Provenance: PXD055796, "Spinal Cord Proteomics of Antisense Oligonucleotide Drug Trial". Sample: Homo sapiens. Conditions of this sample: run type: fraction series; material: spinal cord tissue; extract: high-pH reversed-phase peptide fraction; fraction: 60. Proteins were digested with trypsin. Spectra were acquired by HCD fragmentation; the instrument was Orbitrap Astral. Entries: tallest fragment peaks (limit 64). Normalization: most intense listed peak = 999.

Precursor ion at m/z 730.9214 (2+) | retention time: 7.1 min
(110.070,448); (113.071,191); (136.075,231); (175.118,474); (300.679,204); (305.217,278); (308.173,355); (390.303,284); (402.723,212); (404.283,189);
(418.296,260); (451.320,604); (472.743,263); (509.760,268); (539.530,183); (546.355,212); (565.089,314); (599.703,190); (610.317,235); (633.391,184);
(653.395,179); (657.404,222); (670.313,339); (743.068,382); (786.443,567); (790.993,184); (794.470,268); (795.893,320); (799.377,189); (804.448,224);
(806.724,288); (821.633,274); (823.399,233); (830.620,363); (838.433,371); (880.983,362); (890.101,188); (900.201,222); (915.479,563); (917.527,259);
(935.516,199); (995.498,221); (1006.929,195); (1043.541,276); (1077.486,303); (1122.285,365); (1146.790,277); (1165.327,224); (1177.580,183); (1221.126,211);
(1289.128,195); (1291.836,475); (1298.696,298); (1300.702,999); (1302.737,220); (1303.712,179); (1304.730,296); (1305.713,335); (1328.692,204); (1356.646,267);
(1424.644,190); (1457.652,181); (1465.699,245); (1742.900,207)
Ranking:
1) (tmtpro)-IQEELQQLR	99%
Mods: a TMTpro tag on the N-terminus; Formula: C57[13C]7H110N16[15N]2O20; Calculated mass: 1459.8319 Da; Precursor error: -2.5 ppm; Share of listed intensity explained: 18%; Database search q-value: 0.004; From protein: Plectin (PLEC, Q15149); Residues: 1555-1563; Termini: one end was not made by the enzyme; Order taken from the database: Q6-L8
Interpreted peaks: {"786.44": "y6", "915.48": "y7", "175.12": "y1", "390.30": "a1", "1043.54": "y8", "418.30": "b1", "917.53": "b5", "804.45": "b4", "657.40": "y5", "546.36": "b2"}